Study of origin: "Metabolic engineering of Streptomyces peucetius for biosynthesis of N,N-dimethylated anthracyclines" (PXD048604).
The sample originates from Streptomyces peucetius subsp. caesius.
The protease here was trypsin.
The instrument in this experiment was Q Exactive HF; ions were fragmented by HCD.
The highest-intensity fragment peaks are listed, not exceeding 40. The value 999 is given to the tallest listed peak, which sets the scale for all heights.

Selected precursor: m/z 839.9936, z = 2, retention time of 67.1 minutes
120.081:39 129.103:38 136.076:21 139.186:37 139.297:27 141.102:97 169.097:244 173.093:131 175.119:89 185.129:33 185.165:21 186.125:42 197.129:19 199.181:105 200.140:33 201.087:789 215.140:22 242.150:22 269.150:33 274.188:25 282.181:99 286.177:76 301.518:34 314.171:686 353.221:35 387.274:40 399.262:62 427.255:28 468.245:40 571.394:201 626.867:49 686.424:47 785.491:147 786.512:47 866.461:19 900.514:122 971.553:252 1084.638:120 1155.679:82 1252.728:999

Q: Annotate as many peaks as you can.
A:
ion	m/z
y1+	175.119
y2+	274.188
y3+	387.274
y5+	571.394
y6+	686.424
y7+	785.491
y8+	900.514
y9+	971.553
y10+	1084.638
y11+	1155.679
y12+	1252.728
y12++	626.867
b2+	201.087
b3+	314.171
b4+	427.255
a2+	173.093
a3+	286.177
a4+	399.262
internal PA-CO	141.102
internal PA	169.097
internal AI	185.129
internal IPA	282.181
internal PAIA	353.221
internal PAIAD	468.245

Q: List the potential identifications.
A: AELIPAIADVDAILVR
Conf.: 99%

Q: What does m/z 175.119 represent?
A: m/z 175.119 corresponds to y1+, i.e. the last residue (R), charge 1+.

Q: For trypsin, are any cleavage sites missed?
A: Count: 0.

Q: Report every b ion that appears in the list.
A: b2, b3 and b4.

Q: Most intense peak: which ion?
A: m/z 1252.728 is labelled y12+, which refers to the last 12 residues (PAIADVDAILVR), charge 1+.